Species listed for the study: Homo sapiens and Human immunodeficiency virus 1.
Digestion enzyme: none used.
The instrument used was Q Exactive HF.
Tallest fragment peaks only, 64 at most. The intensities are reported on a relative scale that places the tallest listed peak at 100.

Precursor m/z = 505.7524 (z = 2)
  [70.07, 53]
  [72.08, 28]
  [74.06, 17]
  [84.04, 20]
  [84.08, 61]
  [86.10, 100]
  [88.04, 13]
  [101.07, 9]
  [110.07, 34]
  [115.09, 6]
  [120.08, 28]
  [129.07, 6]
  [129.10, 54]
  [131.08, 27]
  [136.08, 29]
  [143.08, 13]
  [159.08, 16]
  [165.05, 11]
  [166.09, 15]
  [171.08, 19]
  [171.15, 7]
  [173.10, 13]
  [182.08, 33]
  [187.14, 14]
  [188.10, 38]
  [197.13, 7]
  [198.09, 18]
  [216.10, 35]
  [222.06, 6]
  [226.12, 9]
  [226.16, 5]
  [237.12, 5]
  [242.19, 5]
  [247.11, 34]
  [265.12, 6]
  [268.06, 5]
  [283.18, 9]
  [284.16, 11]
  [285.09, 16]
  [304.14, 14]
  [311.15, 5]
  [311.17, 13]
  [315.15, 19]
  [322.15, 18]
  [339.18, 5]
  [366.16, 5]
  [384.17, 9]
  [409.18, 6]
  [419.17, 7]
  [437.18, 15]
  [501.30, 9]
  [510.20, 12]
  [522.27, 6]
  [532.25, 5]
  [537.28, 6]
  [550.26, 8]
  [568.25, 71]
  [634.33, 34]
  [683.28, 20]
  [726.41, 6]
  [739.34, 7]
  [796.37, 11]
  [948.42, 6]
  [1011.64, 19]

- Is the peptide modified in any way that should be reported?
  The answer is no.

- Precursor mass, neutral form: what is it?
  Applying (m/z − 1.00728) × 2 yields 1009.490 Da.

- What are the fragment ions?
  182.08 → y1
285.09 → y2
510.20 → y4
739.34 → y6
159.08 → b2
501.30 → b5
726.41 → b7
131.08 → a2
70.07 → immonium P
74.06 → immonium T
84.04 → immonium Q-NH3
84.08 → immonium K-NH3
86.10 → immonium L/I
101.07 → immonium Q
136.08 → immonium Y

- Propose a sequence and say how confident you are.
  SAIKTPQCY
Match confidence: 99%
Could also be: none close

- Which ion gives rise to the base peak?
  mz=86.10; ion=immonium L/I; description=the immonium ion of leucine or isoleucine

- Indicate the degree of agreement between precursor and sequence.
  The expected m/z is 505.7524, making the error 0.0 ppm.